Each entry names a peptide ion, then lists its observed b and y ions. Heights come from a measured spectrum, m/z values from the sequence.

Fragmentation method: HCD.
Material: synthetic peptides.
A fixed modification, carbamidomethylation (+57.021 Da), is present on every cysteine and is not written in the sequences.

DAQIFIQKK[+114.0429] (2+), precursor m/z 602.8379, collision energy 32
187.071   29 = b2
261.156   5 = y1
315.130   66 = b3
389.251   29 = y2
428.214   15 = b4
517.309   23 = y3
575.282   5 = b5
630.393   37 = y4
777.462   100 = y5
890.546   49 = y6
1018.604   3 = y7

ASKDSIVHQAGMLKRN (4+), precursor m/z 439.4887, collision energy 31
133.061   46 = y1
159.076   17 = b2
265.674   8 = y4^2
289.162   17 = y2
346.517   8 = b10^3
352.191   29 = y9^3
385.213   12 = y10^3
395.224   12 = y7^2
402.198   8 = b4
417.257   42 = y3
419.725   4 = b8^2
422.908   8 = y11^3
451.919   21 = y12^3
459.253   29 = y8^2
483.754   12 = b9^2
489.230   17 = b5
490.261   50 = y13^3
519.272   50 = b10^2
527.782   100 = y9^2
530.341   29 = y4
532.959   38 = y14^3
547.783   21 = b11^2
561.970   29 = y15^3
577.317   62 = y10^2
602.314   25 = b6
613.303   25 = b12^2
633.859   8 = y11^2
677.375   17 = y12^2
701.383   12 = b7
718.403   21 = y6
734.888   42 = y13^2
789.440   29 = y7
917.499   17 = y8

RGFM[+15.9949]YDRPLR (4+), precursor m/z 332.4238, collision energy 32
175.119   37 = y1
193.132   5 = y3^2
214.130   55 = b2
271.182   51 = y4^2
288.203   9 = y2
328.696   40 = y5^2
361.198   100 = b3
385.256   44 = y3
410.227   61 = y6^2
483.745   2 = y7^2
508.234   3 = b4

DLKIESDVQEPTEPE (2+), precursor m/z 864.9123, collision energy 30
148.060   4 = y1
245.113   100 = y2
357.213   2 = b3
374.156   2 = y3
470.297   4 = b4
572.256   15 = y5
599.340   5 = b5
686.372   1 = b6
701.299   1 = y6
801.399   4 = b7
900.467   4 = b8
1028.526   4 = b9
1157.568   10 = b10
1355.669   1 = b12
1484.712   6 = b13

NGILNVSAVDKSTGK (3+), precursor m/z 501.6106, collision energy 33
147.113   70 = y1
172.072   99 = b2
204.134   20 = y2
285.156   85 = b3
305.182   12 = y3
318.172   3 = y6^2
367.706   9 = y7^2
392.214   24 = y4
403.224   15 = y8^2
446.740   45 = y9^2
496.275   44 = y10^2
512.283   3 = b5
520.309   31 = y5
553.296   52 = y11^2
609.838   79 = y12^2
611.351   7 = b6
635.336   45 = y6
666.380   6 = y13^2
694.891   9 = y14^2
734.404   35 = y7
805.441   37 = y8
892.473   100 = y9
991.542   24 = y10
1105.585   10 = y11

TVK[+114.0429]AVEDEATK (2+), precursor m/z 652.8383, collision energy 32
147.113   11 = y1
201.123   16 = b2
248.160   9 = y2
319.198   11 = y3
443.261   31 = b3
448.240   14 = y4
514.298   6 = b4
552.780   75 = y9^2
563.267   11 = y5
602.314   10 = y10^2
613.367   4 = b5
692.310   29 = y6
791.378   49 = y7
862.415   100 = y8
1057.516   2 = b9
1104.553   62 = y9

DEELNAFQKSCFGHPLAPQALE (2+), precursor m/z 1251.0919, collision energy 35
148.060   4 = y1
245.077   46 = b2
261.145   4 = y2
374.119   75 = b3
460.240   5 = y4
487.203   18 = b4
557.293   100 = y5
601.246   11 = b5
628.330   17 = y6
672.284   39 = b6
819.352   6 = b7
832.362   25 = b14^2
838.467   30 = y8
880.888   7 = b15^2
915.454   4 = y16^2
937.431   12 = b16^2
972.949   12 = b17^2
975.526   4 = y9
1032.547   5 = y10
1085.505   4 = b19^2
1121.023   4 = b20^2
1162.537   6 = b10
1426.678   4 = y13
1554.773   3 = y14